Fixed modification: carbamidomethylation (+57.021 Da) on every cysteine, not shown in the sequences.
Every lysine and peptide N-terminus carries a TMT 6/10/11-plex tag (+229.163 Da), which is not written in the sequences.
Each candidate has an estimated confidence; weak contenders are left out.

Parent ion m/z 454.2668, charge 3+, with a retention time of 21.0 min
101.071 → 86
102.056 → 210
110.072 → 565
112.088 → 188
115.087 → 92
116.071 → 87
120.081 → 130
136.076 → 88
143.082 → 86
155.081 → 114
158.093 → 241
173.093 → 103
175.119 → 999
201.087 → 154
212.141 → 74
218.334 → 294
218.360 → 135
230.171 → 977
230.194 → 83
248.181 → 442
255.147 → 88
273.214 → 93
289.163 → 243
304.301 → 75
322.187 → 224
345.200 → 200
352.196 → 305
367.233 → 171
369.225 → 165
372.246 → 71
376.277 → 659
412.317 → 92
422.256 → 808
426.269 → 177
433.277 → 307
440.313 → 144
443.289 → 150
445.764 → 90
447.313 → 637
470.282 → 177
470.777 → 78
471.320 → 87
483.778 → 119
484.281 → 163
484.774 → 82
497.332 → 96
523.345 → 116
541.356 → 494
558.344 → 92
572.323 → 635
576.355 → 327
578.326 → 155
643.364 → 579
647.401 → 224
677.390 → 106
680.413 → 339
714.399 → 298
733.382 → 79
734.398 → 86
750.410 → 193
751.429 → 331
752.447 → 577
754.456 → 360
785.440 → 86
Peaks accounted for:
mz,ion
230.171,cleaved tag
376.277,y1
447.313,y2
572.323,b4
643.364,b5
576.355,y3
714.399,b6
647.401,y4
102.056,Imm-E
443.289,b3
273.214,a1
558.344,y3-H2O
785.440,b7
372.246,b2
Candidate: AAAEAAAEAK - high, 99%
Modifications: only the fixed ones
Theoretical neutral mass: 1359.7764 Da
Precursor mass error: +1.6 ppm
Bonds covered: 8 of 9
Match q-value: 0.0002
Neutral mass: 1359.779 Da
Order not fixed by the main ion series: A1-A2

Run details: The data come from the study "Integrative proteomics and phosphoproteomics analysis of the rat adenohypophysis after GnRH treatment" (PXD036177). Taxon: Rattus norvegicus. The digest was prepared with trypsin. The measurements used Q Exactive HF as the mass spectrometer and HCD for fragmentation.